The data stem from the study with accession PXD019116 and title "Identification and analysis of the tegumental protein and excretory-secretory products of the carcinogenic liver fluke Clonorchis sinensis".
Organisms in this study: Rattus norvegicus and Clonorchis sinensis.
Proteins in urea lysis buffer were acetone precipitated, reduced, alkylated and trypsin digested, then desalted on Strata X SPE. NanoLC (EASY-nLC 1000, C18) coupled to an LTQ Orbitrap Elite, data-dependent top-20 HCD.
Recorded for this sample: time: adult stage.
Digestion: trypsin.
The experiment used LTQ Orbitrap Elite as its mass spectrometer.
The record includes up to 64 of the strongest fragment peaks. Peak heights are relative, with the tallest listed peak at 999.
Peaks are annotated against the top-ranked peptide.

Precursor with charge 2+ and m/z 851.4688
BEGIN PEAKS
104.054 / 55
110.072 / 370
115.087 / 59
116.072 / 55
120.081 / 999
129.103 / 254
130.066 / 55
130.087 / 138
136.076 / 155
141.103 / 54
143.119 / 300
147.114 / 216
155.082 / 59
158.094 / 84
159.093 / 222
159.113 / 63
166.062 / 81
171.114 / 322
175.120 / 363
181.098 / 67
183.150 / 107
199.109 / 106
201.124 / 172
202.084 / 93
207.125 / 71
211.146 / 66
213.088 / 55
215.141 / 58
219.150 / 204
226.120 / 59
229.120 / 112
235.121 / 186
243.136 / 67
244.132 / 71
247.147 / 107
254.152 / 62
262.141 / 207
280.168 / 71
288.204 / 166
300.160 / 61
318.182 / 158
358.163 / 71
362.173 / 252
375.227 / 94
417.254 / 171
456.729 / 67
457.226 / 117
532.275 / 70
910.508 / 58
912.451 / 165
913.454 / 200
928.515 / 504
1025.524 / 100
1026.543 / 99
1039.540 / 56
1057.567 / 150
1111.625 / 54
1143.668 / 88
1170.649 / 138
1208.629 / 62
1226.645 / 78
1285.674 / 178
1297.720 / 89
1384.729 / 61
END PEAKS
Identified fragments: [(120.081, "Imm-F"), (143.119, "a2"), (158.094, "y1-NH3"), (171.114, "b2"), (175.120, "y1"), (181.098, "int PT-H2O"), (199.109, "int PT"), (201.124, "int TV"), (215.141, "int LE-CO"), (219.150, "int VF-CO"), (229.120, "int DL"), (243.136, "int LE"), (247.147, "int VF"), (288.204, "y2"), (318.182, "b3"), (358.163, "int DLE"), (362.173, "int FVD"), (417.254, "b4"), (532.275, "b5"), (910.508, "y8-H2O"), (928.515, "y8"), (1039.540, "y9-H2O"), (1057.567, "y9"), (1170.649, "b11"), (1285.674, "b12"), (1384.729, "y12")]
Suggested sequence: AVFVDLEPTVVDELR
How sure: fairly confident, 95%
Elemental formula: C77H124N18O25; Calculated mass: 1700.8985 Da; Mass error: +14.4 ppm; Matched intensity: 55%; Bond coverage: 10 of 14; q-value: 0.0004; Protein: Tubulin alpha chain (CSKR_111552, A0A8T1N2C7); Observed mass: 1700.923 Da